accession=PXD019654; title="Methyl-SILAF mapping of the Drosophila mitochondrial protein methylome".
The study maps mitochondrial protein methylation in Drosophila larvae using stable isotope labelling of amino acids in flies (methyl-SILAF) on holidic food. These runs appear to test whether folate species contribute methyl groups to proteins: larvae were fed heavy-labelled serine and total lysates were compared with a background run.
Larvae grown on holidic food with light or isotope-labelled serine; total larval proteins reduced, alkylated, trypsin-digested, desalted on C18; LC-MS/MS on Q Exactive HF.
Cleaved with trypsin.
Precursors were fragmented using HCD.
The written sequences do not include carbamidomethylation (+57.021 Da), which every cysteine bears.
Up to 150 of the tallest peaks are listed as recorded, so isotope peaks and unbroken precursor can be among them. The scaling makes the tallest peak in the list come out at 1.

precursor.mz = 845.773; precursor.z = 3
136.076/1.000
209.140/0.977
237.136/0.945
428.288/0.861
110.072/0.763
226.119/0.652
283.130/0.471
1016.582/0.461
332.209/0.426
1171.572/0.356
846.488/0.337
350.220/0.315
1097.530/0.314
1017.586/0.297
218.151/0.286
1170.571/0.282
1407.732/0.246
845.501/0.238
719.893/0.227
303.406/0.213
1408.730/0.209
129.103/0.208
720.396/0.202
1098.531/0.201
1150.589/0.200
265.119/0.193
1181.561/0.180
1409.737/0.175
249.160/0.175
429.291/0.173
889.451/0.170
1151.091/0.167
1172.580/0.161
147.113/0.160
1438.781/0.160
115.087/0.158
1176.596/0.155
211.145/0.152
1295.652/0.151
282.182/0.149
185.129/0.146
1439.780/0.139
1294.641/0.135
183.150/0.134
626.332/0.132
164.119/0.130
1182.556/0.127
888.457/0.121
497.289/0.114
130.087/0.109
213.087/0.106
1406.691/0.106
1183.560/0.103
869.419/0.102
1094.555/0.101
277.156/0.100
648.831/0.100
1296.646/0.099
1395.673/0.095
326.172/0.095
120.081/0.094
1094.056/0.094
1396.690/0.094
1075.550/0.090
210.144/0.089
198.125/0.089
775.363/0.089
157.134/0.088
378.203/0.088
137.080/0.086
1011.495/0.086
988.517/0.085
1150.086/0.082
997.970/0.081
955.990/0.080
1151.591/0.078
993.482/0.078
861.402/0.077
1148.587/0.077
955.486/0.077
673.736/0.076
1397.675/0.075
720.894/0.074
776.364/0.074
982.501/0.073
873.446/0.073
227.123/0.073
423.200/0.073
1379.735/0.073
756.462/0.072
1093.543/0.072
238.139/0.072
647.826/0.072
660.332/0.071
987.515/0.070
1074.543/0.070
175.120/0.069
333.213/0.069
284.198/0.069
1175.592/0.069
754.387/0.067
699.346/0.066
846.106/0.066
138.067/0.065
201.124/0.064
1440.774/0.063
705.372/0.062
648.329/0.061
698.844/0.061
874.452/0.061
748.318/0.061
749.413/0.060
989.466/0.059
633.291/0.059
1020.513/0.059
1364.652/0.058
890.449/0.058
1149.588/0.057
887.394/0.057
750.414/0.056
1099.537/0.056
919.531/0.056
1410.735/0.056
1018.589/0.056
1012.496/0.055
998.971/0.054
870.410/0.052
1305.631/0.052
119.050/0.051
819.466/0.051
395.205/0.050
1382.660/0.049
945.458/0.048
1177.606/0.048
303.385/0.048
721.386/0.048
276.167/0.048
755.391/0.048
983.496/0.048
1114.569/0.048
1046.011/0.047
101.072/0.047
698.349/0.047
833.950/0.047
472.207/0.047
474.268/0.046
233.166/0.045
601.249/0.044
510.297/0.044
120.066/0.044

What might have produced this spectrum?
* HVIFEGADLDPTSHPYGASIPLAK, 0.99

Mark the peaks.
- imm. H, 110.072
- imm. F, 120.081
- y1-H2O, 129.103
- y1-NH3, 130.087
- imm. Y, 136.076
- imm. Y iso1, 137.080
- y1, 147.113
- int. LA-CO, 157.134
- int. IP-CO, 183.150
- int. LA, 185.129
- y2-NH3, 201.124
- a2, 209.140
- a2 iso1, 210.144
- int. IP, 211.145
- int. DP, 213.087
- y2, 218.151
- b2, 237.136
- b2 iso1, 238.139
- int. PLA, 282.182
- int. LDP, 326.172
- b3-H2O, 332.209
- b3-H2O iso1, 333.213
- b3, 350.220
- int. PTSH, 423.200
- y4, 428.288
- y4 iso1, 429.291
- b4, 497.289
- b5, 626.332
- y14²⁺, 719.893
- y14²⁺ iso1, 720.396
- y14²⁺ iso2, 720.894
- b7, 754.387
- b7 iso1, 755.391
- y8, 756.462
- y16²⁺, 833.950
- b8, 869.419
- y9, 919.531
- y19²⁺, 955.486
- y19²⁺ iso1, 955.990
- b9, 982.501
- b9 iso1, 983.496
- b19²⁺, 997.970
- y20-NH3²⁺, 1011.495
- y10, 1016.582
- y10 iso1, 1017.586
- y10 iso2, 1018.589
- y21²⁺, 1093.543
- b10, 1097.530
- b10 iso1, 1098.531
- b10 iso2, 1099.537
- b13-H2O, 1364.652
- b13, 1382.660
- y14, 1438.781
- y14 iso1, 1439.780
- y14 iso2, 1440.774

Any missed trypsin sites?
No.